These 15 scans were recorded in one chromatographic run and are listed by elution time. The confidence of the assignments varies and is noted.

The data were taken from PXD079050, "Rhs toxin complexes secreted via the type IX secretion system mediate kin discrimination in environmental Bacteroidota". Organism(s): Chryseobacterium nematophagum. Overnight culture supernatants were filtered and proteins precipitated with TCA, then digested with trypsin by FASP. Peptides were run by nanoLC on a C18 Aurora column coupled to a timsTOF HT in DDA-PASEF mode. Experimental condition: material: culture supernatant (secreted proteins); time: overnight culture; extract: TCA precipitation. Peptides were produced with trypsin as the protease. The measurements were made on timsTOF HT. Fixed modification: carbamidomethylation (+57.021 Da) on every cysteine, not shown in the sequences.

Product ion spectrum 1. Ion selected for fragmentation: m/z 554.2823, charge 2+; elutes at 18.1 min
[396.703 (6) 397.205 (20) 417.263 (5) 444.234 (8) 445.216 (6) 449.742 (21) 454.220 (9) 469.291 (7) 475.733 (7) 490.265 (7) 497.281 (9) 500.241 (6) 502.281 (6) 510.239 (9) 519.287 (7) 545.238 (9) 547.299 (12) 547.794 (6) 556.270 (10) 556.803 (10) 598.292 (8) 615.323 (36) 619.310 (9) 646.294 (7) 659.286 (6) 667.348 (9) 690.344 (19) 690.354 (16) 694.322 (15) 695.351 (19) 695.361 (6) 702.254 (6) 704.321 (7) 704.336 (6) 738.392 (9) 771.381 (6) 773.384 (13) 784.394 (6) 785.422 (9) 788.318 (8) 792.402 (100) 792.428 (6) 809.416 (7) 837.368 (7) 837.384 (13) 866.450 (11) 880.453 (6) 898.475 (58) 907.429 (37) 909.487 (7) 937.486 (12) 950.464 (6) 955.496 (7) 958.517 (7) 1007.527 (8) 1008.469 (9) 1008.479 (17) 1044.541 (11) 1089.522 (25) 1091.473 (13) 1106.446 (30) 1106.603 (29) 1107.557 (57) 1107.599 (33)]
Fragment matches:
  417.263 y3 +RNK
  695.351 y5 +YD
  792.402 y6 +P
  396.703 y6++
  907.429 y7 +D
  454.220 y7++
  1008.479 y8 +T
  445.216 y7-H2O++
  646.294 int PYDRN
Leading candidate: VTDPYDRNK, 0.90
Mods: none; Chemical formula: C47H74N14O17; Calculated monoisotopic mass: 1106.5356 Da; Precursor error: +13.0 ppm; Bond coverage: 5 of 8
Likely also present: SALM[+15.9949]AESQQK, charge 2, m/z 554.77; its peaks: y4 490.265, y5 619.310, y6 690.344, y7 837.384, y8 950.464

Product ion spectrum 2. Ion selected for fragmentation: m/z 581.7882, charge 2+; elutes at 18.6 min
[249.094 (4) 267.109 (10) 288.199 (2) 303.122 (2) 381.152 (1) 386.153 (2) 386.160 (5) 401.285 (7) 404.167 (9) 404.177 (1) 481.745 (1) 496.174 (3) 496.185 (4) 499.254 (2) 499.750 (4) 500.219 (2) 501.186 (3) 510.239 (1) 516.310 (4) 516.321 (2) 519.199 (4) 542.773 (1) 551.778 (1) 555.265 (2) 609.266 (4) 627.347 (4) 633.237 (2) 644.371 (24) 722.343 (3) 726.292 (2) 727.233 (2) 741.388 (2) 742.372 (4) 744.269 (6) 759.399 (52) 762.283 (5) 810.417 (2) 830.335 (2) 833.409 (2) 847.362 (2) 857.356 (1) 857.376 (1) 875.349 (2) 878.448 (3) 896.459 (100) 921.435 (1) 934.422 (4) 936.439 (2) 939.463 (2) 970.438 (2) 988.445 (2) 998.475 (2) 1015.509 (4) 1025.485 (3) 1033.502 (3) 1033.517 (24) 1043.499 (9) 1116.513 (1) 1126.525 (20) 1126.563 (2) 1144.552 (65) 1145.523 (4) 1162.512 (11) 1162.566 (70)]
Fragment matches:
  288.199 y2 +IR
  401.285 y3 +I
  516.310 y4 +D
  644.371 y5 +Q
  759.399 y6 +D
  896.459 y7 +H
  1033.517 y8 +H
  267.109 b2 +EH
  404.167 b3 +H
  519.199 b4 +D
  762.283 b6 +QD
  875.349 b7 +I
  988.445 b8 +I
  627.347 y5-NH3
  741.388 y6-H2O
  742.372 y6-NH3
  878.448 y7-H2O
  1015.509 y8-H2O
  249.094 b2-H2O
  386.160 b3-H2O
  501.186 b4-H2O
  744.269 b6-H2O
  857.356 b7-H2O
  970.438 b8-H2O
  847.362 a7
  1162.566 precursor
  381.152 int HDQ
Leading candidate: EHHDQDIIR, 0.99
Mods: none; Chemical formula: C48H75N17O17; Calculated monoisotopic mass: 1161.5527 Da; Precursor error: +7.9 ppm; Bond coverage: 8 of 8

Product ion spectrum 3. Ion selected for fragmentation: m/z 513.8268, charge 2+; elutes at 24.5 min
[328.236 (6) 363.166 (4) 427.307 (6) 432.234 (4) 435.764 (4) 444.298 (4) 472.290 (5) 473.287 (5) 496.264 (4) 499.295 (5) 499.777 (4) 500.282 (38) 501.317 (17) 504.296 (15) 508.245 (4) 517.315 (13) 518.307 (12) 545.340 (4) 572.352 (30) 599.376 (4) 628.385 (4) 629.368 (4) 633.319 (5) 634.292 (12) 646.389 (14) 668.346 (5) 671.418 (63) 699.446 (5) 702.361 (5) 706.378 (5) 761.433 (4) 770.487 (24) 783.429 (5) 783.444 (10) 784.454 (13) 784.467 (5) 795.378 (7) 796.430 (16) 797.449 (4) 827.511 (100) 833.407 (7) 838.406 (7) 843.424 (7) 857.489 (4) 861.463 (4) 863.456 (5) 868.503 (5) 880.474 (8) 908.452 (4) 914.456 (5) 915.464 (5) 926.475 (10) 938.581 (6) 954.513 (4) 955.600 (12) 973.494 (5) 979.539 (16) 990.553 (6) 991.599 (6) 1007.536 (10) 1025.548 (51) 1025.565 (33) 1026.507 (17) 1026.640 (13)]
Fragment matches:
  444.298 y4
  501.317 y5 +G
  572.352 y6 +A
  671.418 y7 +V
  770.487 y8 +V
  827.511 y9 +G
  955.600 y10 +K
  938.581 y10-NH3
  1026.640 precursor
Leading candidate: AKGVVAGGVLR, 0.99
Mods: none; Chemical formula: C45H83N15O12; Calculated monoisotopic mass: 1025.6346 Da; Precursor error: +4.4 ppm; Bond coverage: 7 of 10; Protein match: Large ribosomal subunit protein bL25 (rplY, A0A3M7TBM1); Taxon: Chryseobacterium nematophagum

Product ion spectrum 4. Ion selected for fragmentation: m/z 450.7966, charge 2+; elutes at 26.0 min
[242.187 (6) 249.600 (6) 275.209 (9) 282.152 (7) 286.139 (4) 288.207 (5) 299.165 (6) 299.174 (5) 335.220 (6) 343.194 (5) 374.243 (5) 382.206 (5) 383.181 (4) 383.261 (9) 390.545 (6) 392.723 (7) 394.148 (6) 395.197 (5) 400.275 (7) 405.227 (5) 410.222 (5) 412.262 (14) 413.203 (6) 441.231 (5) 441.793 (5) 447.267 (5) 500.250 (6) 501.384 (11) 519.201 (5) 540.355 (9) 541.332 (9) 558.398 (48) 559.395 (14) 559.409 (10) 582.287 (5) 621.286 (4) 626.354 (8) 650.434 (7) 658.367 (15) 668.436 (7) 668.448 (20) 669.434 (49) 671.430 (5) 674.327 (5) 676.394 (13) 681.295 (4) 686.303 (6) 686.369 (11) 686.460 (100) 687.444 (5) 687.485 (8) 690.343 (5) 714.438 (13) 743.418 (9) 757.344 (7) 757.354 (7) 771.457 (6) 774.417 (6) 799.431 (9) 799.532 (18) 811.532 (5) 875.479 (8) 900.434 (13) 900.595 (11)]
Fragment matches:
  275.209 y2 +KK
  501.384 y4 +LI
  558.398 y5 +G
  686.460 y6 +Q
  799.532 y7 +L
  400.275 y7++
  343.194 b3 +TLQ
  669.434 y6-NH3
  335.220 y6-NH3++
  382.206 b4-H2O
  441.793 precursor-H2O++
  900.595 precursor
  299.174 int LQG
Leading candidate: TLQGLIKK, 0.99
Mods: none; Chemical formula: C41H77N11O11; Calculated monoisotopic mass: 899.5804 Da; Precursor error: -1.9 ppm; Bond coverage: 5 of 7; Protein match: Malonyl CoA-acyl carrier protein transacylase (fabD, A0A3M7TD08); Taxon: Chryseobacterium nematophagum

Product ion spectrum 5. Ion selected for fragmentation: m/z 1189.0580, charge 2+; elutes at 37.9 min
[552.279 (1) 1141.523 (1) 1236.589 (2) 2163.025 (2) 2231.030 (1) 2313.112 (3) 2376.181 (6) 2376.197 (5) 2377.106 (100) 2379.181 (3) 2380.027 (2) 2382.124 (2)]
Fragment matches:
  1141.523 y10
  2163.025 y19
  552.279 b5
  1236.589 b11
  2231.030 b20
  2377.106 precursor
Leading candidate: VDTHVYSGYTIPSNYDSM[+15.9949]IAK, 0.60

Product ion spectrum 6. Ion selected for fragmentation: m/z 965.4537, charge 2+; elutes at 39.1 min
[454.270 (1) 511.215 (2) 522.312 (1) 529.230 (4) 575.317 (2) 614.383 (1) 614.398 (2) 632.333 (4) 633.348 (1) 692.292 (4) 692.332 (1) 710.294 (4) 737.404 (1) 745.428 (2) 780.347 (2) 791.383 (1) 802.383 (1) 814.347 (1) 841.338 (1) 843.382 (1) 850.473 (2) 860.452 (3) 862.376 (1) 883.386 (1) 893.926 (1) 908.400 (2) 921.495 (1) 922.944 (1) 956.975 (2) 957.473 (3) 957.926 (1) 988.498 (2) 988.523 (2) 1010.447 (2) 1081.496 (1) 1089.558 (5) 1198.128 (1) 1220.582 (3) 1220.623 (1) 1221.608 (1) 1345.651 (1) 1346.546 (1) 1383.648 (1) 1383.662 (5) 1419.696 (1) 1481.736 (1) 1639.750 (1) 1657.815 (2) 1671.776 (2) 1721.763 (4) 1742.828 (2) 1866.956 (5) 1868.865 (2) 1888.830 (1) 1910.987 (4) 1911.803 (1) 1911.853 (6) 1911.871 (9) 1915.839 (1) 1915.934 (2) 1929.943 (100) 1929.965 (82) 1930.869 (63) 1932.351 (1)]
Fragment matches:
  575.317 y5
  632.333 y6 +G
  745.428 y7 +L
  860.452 y8 +D
  988.498 y9 +Q
  1089.558 y10 +T
  1220.582 y11 +M
  1383.662 y12 +Y
  692.332 y12++
  710.294 b7
  841.338 b8 +M
  529.230 b6-H2O
  692.292 b7-H2O
Leading candidate: SDGTSVYMTQDLGTAVER, 0.90
Mods: none; Chemical formula: C79H128N22O32S; Calculated monoisotopic mass: 1928.8786 Da; Precursor error: +7.4 ppm; Bond coverage: 8 of 17; Protein match: Arginine--tRNA ligase (argS, A0A3M7TKI0); Taxon: Chryseobacterium nematophagum

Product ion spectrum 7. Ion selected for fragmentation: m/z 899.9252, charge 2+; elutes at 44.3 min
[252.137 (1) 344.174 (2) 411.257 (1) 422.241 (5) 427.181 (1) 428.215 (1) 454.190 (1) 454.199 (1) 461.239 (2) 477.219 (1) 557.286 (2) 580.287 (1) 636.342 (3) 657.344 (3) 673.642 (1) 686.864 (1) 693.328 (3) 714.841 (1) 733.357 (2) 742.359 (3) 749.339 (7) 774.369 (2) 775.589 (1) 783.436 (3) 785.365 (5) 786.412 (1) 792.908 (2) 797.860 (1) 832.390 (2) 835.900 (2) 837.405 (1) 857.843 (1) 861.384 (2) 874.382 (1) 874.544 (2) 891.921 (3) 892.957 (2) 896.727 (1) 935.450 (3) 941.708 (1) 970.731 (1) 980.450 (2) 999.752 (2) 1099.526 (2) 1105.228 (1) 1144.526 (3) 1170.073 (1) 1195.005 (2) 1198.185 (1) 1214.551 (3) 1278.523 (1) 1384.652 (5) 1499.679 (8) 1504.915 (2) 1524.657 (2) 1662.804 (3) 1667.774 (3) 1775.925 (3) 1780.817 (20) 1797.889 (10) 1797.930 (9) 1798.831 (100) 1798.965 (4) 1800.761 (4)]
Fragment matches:
  422.241 y3 +FQK
  636.342 y5 +DV
  1099.526 y8 +YHY
  1214.551 y9 +D
  1384.652 y11 +GL
  1499.679 y12 +D
  1278.523 b11
  1524.657 b13 +VF
  454.190 b5-H2O
  1798.831 precursor
Leading candidate: EGLDGLDYHYDVFQK, 0.90
Mods: none; Chemical formula: C82H115N19O27; Calculated monoisotopic mass: 1797.8210 Da; Precursor error: +8.3 ppm; Bond coverage: 8 of 14

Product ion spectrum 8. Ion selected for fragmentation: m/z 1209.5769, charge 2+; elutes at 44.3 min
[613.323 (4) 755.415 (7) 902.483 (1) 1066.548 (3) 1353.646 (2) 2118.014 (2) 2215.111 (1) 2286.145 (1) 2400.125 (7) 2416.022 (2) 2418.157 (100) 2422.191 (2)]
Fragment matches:
  755.415 y8
  902.483 y9 +F
  2118.014 y22
Leading candidate: WNQGGNVADFGANNAFPAGAGINR, 0.60

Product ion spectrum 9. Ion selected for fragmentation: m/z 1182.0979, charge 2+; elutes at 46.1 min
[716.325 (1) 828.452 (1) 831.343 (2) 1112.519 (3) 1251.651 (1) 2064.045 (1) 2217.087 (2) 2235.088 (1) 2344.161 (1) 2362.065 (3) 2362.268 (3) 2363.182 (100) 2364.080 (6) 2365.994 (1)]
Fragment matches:
  716.325 y6
  831.343 y7 +D
  1112.519 y10 +PAI
  2064.045 y18
  828.452 b8
  1251.651 b11 +FYL
  2217.087 b20
  2363.182 precursor
Leading candidate: ALDKGITEFYLPAIDSESHEK, 0.90
Mods: none; Chemical formula: C106H163N25O36; Calculated monoisotopic mass: 2362.1693 Da; Precursor error: +5.1 ppm; Bond coverage: 6 of 20; Protein match: TatD family deoxyribonuclease (D1632_14710, A0A3M7L7U0); Taxon: Chryseobacterium nematophagum

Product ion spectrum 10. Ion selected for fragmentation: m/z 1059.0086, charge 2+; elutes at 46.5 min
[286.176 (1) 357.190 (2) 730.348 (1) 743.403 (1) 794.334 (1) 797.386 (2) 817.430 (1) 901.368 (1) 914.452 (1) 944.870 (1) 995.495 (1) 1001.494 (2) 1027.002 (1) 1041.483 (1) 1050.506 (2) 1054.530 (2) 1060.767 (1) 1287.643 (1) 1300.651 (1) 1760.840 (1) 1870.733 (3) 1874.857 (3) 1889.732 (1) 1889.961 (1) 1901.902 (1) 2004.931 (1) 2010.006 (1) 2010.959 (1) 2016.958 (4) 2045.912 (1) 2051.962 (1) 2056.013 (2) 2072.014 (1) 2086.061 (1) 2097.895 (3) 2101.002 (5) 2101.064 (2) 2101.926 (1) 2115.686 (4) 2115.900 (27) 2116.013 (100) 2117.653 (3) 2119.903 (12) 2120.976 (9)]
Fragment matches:
  1054.530 y9
  1300.651 y11 +M[+15.9949]V
  1760.840 y15
  1874.857 y16 +N
  357.190 b3 +NKN
  730.348 b6 +PEF
  1050.506 precursor-NH3++
Leading candidate: NKNPEFSM[+15.9949]VFIAFNGEEK, 0.60

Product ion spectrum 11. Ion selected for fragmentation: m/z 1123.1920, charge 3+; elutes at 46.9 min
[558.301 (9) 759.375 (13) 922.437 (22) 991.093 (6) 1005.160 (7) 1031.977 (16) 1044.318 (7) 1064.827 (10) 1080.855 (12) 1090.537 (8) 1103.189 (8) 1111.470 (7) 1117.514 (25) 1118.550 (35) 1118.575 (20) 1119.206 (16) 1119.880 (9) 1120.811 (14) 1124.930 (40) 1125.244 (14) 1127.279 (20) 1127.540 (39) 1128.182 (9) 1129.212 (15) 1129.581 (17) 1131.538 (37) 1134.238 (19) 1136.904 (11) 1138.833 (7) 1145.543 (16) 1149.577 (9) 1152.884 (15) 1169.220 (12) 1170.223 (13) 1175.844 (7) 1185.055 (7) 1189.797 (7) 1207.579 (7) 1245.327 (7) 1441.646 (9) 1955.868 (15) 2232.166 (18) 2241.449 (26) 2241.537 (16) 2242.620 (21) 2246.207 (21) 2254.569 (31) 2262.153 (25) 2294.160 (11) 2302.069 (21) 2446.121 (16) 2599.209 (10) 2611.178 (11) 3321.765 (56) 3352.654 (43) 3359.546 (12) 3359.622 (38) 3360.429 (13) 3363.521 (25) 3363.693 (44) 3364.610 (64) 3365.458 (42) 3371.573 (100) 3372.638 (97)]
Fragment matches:
  558.301 y5
  759.375 y7 +SN
  922.437 y8 +Y
  1955.868 b18
  2446.121 b22
  1117.514 precursor-NH3+++
Leading candidate: LENEEGVHNGILSNDGNYLYDVYSNANTPR, 0.60

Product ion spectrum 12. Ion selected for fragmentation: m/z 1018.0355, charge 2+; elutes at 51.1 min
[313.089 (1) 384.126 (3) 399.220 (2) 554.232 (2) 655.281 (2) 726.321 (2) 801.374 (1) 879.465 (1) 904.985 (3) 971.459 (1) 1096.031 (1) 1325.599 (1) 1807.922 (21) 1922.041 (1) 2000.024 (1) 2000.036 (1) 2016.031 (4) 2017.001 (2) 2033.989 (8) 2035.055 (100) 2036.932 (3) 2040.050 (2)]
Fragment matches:
  879.465 y9
  1807.922 y17
  2035.055 precursor
Leading candidate: NIPIQEAFDKGATGLFGEK, 0.60

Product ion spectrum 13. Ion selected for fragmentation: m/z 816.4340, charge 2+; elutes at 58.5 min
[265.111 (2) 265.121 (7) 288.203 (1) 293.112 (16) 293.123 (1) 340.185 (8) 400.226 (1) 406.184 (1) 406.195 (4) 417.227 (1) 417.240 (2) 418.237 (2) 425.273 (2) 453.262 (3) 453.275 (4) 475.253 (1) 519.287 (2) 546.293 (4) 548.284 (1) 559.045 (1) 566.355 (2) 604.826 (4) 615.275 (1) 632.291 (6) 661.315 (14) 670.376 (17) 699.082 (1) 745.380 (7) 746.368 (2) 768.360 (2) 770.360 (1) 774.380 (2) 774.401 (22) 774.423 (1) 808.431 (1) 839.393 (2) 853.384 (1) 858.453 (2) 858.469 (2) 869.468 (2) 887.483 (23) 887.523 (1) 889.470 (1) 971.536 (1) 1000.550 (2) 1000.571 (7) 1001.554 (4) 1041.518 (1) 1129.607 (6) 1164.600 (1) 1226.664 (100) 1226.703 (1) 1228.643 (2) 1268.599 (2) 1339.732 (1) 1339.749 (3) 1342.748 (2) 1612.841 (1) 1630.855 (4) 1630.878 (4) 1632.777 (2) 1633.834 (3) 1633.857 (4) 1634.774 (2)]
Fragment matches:
  288.203 y2 +LR
  417.240 y3 +E
  546.293 y4 +E
  661.315 y5 +D
  774.401 y6 +I
  887.483 y7 +L
  1000.571 y8 +I
  1129.607 y9 +E
  1226.664 y10 +P
  1339.749 y11 +L
  670.376 y11++
  293.112 b2 +YE
  406.195 b3 +L
  632.291 b5 +PE
  745.380 b6 +I
  858.453 b7 +L
  971.536 b8 +I
  400.226 y3-NH3
  869.468 y7-H2O
  604.826 y10-H2O++
  265.121 a2
  340.185 int ELP
  566.355 int PEILI
Leading candidate: YELPEILIDEELR, 0.99
Mods: none; Chemical formula: C74H118N16O25; Calculated monoisotopic mass: 1630.8454 Da; Precursor error: +4.9 ppm; Bond coverage: 10 of 12; Protein match: Quinolinate synthase (nadA, A0A3M7L5C0); Taxon: Chryseobacterium nematophagum

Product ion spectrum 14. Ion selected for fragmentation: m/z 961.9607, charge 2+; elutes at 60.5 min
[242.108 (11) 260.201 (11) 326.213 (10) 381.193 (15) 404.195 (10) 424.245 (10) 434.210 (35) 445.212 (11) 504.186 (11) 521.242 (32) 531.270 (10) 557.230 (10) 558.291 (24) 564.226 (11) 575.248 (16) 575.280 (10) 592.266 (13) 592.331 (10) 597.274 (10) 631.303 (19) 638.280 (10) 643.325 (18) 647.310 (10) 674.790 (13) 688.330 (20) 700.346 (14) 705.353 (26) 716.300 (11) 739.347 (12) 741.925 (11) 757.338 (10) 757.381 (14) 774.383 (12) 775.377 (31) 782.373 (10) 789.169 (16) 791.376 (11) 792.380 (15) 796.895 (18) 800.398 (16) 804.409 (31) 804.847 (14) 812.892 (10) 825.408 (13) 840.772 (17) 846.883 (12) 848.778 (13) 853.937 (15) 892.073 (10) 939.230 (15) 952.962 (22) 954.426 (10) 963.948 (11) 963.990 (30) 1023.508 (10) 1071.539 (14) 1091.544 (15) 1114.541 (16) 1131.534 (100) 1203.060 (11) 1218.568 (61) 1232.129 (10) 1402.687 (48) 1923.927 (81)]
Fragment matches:
  260.201 y2 +LK
  800.398 y6
  1131.534 y9 +PSF
  1218.568 y10 +S
  1402.687 y12 +AL
  775.377 y13++ +F
  521.242 b5
  592.266 b6 +A
  705.353 b7 +L
  792.380 b8 +S
  782.373 y6-H2O
  575.248 b6-NH3
  688.330 b7-NH3
  774.383 b8-H2O
  952.962 precursor-H2O++
  404.195 int ANFA
Leading candidate: STANFALSPSFFDDYLK, 0.90
Mods: none; Chemical formula: C90H127N19O28; Calculated monoisotopic mass: 1921.9098 Da; Precursor error: -1.5 ppm; Bond coverage: 7 of 16

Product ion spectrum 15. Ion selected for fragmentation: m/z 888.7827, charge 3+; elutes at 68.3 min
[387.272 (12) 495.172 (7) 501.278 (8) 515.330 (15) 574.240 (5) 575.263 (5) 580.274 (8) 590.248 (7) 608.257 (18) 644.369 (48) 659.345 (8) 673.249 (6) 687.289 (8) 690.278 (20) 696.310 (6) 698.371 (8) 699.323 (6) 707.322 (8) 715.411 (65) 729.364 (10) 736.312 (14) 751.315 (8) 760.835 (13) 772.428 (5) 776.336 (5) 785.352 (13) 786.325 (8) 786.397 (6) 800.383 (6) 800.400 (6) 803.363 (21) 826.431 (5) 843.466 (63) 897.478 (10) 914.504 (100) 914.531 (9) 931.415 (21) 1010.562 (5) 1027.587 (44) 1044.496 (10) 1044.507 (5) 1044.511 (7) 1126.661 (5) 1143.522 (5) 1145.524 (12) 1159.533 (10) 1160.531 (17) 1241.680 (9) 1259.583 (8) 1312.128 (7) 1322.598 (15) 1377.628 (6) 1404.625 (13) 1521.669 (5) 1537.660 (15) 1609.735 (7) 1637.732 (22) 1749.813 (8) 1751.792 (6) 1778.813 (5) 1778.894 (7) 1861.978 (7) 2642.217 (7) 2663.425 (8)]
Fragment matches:
  387.272 y3 +LVR
  515.330 y4 +Q
  644.369 y5 +E
  715.411 y6 +A
  843.466 y7 +Q
  914.504 y8 +A
  1027.587 y9 +L
  1126.661 y10 +V
  1241.680 y11 +D
  1861.978 y16
  690.278 b6
  803.363 b7 +I
  931.415 b8 +Q
  1044.507 b9 +L
  1159.533 b10 +D
  1322.598 b11 +Y
  1637.732 b14 +TDV
  826.431 y7-NH3
  897.478 y8-NH3
  1010.562 y9-NH3
  673.249 b6-NH3
  785.352 b7-H2O
  786.325 b7-NH3
  1609.735 a14
  495.172 int DYTD
Leading candidate: LMTDNDIQLDYTDVLAQAEQLVR, 0.99
Mods: none; Chemical formula: C114H186N30O41S; Calculated monoisotopic mass: 2663.3112 Da; Precursor error: +5.6 ppm; Bond coverage: 15 of 22; Protein match: Trigger factor (D1631_06480, A0A3M7LB21); Taxon: Chryseobacterium nematophagum